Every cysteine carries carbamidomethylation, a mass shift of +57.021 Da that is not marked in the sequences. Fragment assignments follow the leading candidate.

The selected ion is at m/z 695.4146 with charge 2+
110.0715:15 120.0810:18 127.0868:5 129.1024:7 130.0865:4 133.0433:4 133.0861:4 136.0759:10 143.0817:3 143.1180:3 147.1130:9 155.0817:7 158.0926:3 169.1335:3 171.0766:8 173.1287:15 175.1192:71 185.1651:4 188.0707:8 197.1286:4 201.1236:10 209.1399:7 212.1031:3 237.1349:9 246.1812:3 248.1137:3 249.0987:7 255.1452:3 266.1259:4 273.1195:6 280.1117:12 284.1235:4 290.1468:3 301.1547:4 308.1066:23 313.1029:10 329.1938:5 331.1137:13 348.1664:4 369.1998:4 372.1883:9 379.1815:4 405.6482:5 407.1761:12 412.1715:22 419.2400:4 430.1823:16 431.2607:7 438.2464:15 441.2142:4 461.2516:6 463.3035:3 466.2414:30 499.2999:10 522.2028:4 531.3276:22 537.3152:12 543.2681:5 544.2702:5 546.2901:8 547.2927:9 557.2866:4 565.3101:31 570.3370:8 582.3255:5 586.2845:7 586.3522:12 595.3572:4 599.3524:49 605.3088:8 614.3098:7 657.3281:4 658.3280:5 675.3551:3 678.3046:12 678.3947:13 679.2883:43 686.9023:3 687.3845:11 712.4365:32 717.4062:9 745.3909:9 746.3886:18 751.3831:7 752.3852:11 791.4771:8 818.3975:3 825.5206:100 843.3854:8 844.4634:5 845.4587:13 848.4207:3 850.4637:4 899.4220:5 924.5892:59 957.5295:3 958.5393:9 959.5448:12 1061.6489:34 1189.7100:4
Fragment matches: 825.52: y7; 175.12: y1; 924.59: y8; 599.35: y5; 1061.65: y9; 712.44: y6; 565.31: b5; 466.24: b4; 531.33: y9^2+; 173.13: a2; 438.25: a4; 110.07: imm(H); 678.39: b6; 586.35: y10-18^2+; 537.32: a5; 201.12: b2; 237.13: internal-HV; 791.48: b7; 209.14: internal-HV-28; 273.12: y2-17; 582.33: y5-17; 266.13: internal-QH; 595.36: y10^2+; 1189.71: y10; 197.13: internal-PV; 463.30: internal-HVLL; 169.13: internal-PV-28; 158.09: y1-17; 290.15: y2; 686.90: precursor-17^2+
Putative IDs: {"SLQHVLLPVLDR": "99%"}
Explained intensity: 52% | Backbone bonds with an ion: 8 of 11 | From protein: Complement factor D (CFD, P00746) | Organism: Homo sapiens | Observed mass: 1388.815 Da | Order taken from the database: S1-L2, P8-L10

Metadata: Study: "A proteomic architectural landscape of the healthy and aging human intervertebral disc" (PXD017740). The sample comes from Homo sapiens. Recorded for this sample: material: intervertebral disc; extract: 4M guanidine hydrochloride extract, tryptic peptides; fraction: high pH reversed-phase fraction 2. Digestion was done with trypsin. The fragmentation method was HCD, and the measurements were made on Orbitrap Fusion Lumos.